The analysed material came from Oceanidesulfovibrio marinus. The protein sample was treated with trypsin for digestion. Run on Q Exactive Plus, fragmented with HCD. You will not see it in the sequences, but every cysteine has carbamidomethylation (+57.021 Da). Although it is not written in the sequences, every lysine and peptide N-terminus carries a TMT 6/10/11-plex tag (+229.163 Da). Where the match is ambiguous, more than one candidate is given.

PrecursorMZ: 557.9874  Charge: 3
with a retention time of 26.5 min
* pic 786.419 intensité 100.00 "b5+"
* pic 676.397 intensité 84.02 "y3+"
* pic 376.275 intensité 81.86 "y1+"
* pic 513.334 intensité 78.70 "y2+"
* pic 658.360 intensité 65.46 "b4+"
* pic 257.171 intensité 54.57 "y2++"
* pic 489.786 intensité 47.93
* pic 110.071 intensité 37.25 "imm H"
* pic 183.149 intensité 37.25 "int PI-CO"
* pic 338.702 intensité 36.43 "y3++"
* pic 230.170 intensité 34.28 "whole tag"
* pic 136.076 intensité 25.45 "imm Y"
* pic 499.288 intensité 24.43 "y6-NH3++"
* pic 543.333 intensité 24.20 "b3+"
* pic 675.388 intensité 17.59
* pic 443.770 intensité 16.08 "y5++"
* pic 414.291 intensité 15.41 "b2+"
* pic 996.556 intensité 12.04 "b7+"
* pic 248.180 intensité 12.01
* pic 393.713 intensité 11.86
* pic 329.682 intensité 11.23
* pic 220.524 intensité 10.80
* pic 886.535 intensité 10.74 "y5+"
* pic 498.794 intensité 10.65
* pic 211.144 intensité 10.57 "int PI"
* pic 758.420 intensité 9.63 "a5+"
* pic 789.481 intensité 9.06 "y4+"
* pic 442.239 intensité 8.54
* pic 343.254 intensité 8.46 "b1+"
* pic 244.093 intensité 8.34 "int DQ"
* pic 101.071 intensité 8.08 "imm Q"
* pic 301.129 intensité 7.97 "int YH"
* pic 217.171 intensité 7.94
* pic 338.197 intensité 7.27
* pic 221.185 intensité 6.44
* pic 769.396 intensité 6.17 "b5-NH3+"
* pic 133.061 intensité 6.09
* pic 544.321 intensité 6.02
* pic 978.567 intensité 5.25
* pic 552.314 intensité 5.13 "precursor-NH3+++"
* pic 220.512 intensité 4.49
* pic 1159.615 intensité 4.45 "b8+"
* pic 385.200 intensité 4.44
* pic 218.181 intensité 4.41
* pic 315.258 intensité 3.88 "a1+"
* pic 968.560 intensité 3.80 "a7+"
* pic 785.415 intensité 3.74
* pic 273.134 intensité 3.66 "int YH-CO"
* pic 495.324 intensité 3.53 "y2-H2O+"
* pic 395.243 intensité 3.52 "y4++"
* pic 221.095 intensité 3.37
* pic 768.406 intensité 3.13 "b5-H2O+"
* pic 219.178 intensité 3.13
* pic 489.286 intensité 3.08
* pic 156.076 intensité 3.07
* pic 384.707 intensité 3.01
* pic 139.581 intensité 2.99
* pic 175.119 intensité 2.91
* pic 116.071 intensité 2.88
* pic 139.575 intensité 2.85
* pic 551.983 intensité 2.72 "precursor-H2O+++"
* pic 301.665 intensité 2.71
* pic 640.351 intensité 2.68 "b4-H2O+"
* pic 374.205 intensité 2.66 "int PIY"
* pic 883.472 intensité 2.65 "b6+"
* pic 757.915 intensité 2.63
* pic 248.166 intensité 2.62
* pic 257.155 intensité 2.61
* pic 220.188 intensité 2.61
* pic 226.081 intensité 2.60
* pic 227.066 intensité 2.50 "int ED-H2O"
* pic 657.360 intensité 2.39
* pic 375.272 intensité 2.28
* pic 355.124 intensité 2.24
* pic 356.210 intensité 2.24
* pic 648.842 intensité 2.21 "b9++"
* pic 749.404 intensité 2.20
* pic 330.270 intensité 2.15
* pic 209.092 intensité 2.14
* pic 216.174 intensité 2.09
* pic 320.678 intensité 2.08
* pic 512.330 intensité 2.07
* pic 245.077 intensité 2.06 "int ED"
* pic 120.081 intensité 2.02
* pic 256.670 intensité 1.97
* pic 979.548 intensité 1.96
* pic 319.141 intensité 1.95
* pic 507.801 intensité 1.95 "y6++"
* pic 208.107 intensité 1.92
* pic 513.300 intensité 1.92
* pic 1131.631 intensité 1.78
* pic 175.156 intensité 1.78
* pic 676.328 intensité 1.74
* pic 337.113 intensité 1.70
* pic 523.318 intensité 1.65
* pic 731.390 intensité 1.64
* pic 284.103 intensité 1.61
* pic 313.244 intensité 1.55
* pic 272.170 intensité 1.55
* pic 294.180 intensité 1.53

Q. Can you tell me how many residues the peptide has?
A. The peptide is 10 residues long.

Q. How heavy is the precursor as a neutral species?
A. From (m/z − 1.00728) × 3 we get 1670.940 Da.

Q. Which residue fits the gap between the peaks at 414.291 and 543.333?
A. The gap is 129.042, which matches glutamate (E), residue mass 129.043.

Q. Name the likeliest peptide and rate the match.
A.
- LAEDQPIYHK (almost certain, 99%)

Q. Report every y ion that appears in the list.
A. y1, y2, y3, y4, y5 and y6.

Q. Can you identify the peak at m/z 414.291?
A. The peak at m/z 414.291 is the ion b2+, which here means the first 2 residues (LA), charge 1+.

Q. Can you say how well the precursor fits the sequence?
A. By calculation the m/z is 557.9872, which means an error of +0.4 ppm.

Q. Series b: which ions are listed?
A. b1, b2, b3, b4, b5, b6, b7, b8 and b9.